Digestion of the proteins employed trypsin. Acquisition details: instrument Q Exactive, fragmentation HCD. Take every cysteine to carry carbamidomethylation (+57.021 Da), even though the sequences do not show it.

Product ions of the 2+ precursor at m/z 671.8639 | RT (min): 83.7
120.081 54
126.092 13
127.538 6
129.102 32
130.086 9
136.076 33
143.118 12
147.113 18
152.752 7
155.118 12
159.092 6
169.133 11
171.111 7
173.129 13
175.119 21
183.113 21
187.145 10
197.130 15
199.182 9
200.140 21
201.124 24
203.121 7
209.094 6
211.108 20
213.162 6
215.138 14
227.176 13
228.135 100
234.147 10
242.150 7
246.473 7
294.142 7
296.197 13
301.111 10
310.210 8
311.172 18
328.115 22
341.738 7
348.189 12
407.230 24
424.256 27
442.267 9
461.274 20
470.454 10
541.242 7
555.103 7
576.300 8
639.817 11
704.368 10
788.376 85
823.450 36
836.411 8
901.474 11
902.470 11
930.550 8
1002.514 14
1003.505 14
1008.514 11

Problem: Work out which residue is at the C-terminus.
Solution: That is lysine (K).

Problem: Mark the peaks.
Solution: 129.10 is y1-H2O | 130.09 is y1-NH3 | 147.11 is y1 | 200.14 is a2 | 211.11 is b2-NH3 | 228.14 is b2 | 234.15 is y2 | 328.12 is int. PDD | 348.19 is y3 | 424.26 is b4-H2O | 442.27 is b4 | 461.27 is y4 | 576.30 is y5 | 788.38 is y7 | 901.47 is y8 | 902.47 is y8 13C | 1002.51 is y9

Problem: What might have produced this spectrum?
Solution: LNITIPDDLNSK [confident, 99%]

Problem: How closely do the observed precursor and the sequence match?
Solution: The m/z should be 671.8643 in theory, so the error is -0.6 ppm.

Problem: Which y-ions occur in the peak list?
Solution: y1, y2, y3, y4, y5, y7, y8 and y9.

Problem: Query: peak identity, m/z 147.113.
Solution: The signal at m/z 147.113 is annotated y1: the last residue (K), charge 1+.

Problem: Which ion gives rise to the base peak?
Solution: At m/z 228.135 the ion is b2, which denotes the first 2 residues (LN), charge 1+.